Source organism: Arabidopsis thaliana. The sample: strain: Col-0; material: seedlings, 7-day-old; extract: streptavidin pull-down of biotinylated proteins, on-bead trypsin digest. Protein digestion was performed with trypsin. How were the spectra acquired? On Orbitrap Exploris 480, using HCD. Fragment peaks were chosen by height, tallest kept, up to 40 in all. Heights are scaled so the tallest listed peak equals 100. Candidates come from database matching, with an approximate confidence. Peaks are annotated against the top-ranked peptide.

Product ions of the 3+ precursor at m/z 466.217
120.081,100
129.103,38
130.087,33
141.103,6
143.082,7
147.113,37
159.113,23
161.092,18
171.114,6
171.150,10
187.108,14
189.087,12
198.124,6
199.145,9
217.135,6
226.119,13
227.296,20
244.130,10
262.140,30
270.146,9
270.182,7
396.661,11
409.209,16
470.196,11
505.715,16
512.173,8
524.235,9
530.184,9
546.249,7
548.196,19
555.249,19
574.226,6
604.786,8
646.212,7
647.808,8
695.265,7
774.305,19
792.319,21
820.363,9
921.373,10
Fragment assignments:
147.11	y1+ +K
262.14	y2+ +D
409.21	y3+ +F
548.20	y4+ +D[Cation:Al]
695.27	y5+ +F
792.32	y6+ +P
396.66	y6++
470.20	y7++ +F
505.72	y8++ +A
555.25	y9++ +V
604.79	y10++ +V
189.09	b2+ +TS
129.10	y1-H2O+
130.09	y1-NH3+
244.13	y2-H2O+
530.18	y4-H2O+
774.31	y6-H2O+
921.37	y7-H2O+
546.25	y9-H2O++
270.15	b3-H2O+
161.09	a2+
159.11	int. SV-CO
171.11	int. VA
171.15	int. VV-CO
187.11	int. SV
199.15	int. VV
270.18	int. VVA
646.21	int. PFD[Cation:Al]FD
120.08	immonium F
Proposed peptides:
* TSVVAFPFDFDK with an aluminium ion in place of three protons (+23.958 Da) (unlocalised), probability 90%
Precursor neutral mass: 1395.629 Da